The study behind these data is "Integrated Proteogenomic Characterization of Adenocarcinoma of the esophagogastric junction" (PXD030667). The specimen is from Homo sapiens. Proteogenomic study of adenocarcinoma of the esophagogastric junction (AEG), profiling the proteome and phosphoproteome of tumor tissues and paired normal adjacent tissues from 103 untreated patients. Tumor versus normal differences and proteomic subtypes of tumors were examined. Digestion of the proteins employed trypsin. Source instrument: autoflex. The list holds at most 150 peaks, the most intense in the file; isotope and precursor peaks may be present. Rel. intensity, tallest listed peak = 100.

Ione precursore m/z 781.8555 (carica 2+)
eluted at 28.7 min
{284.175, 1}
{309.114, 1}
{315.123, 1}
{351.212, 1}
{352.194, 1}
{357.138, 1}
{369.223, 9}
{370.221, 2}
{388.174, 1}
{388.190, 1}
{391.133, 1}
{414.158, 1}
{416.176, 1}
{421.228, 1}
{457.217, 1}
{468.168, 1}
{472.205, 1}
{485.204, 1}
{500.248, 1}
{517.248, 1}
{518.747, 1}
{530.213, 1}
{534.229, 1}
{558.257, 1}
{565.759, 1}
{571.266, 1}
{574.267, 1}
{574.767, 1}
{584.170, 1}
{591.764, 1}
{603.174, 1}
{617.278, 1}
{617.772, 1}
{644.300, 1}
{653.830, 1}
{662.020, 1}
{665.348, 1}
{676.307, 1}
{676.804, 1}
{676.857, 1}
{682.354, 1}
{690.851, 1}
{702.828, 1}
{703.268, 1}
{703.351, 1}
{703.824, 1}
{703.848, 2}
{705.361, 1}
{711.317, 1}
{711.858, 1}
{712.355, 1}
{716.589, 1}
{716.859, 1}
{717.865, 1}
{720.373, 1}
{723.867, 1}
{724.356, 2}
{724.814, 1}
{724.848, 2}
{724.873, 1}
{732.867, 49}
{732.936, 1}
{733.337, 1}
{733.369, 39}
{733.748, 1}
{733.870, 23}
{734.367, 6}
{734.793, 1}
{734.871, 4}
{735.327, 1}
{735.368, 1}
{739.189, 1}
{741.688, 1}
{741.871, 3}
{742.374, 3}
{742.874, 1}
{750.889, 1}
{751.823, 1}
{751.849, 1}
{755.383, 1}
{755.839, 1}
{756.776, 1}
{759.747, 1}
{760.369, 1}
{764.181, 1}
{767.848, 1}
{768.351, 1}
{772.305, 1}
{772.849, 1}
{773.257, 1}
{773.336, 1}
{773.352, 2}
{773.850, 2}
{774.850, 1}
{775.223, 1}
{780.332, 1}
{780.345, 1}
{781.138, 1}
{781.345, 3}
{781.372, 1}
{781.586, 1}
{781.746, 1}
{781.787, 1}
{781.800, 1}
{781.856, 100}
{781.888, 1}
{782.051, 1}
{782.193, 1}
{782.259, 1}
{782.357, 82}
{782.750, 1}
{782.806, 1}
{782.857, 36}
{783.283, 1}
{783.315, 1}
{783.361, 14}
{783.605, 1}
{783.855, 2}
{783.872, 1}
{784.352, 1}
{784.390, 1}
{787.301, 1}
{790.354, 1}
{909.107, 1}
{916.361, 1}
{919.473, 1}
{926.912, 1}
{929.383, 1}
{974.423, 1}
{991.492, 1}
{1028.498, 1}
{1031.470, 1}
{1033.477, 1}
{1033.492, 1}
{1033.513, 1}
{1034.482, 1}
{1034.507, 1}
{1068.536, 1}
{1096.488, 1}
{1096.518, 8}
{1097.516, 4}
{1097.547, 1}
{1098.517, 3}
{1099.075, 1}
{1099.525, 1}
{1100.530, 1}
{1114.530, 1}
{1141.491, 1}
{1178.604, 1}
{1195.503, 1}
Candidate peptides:
1. SAGAENPRPFS(ph)PPR, 90%
PTMs: phosphorylation on S11
Elemental formula: C64H100N21O23P
Calculated monoisotopic mass: 1561.7039 Da
Matched intensity: 53%
Bonds covered: 4 of 13
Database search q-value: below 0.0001
Protein match: Isoform 2 of Synaptopodin (SYNPO, Q8N3V7-2)
Location: 774-787
Observed mass: 1561.696 Da
Peak labels: 781.856 -> precursor++, 732.867 -> precursor-H3PO4++, 733.369 -> precursor-H3PO4++ M+1, 733.870 -> precursor-H3PO4++ M+2, 369.223 -> y3+, 1096.518 -> b11-H3PO4+, 734.367 -> precursor-H3PO4++ M+3, 1097.516 -> b11-H3PO4+ M+1, 1098.517 -> b11-H3PO4+ M+2, 773.352 -> precursor-NH3++, 773.850 -> precursor-NH3++ M+1, 653.830 -> y12-H3PO4++, 682.354 -> y6-H3PO4+, 772.849 -> precursor-H2O++, 574.267 -> y9++, 702.828 -> y12++, 1099.525 -> b11-H3PO4+ M+3, 416.176 -> b5+, 517.248 -> y8++, 352.194 -> y3-NH3+, 530.213 -> b6+, 351.212 -> y3-H2O+, 565.759 -> y9-NH3++, 1033.492 -> y8+, 1178.604 -> y10-H3PO4+, 574.767 -> y9++ M+1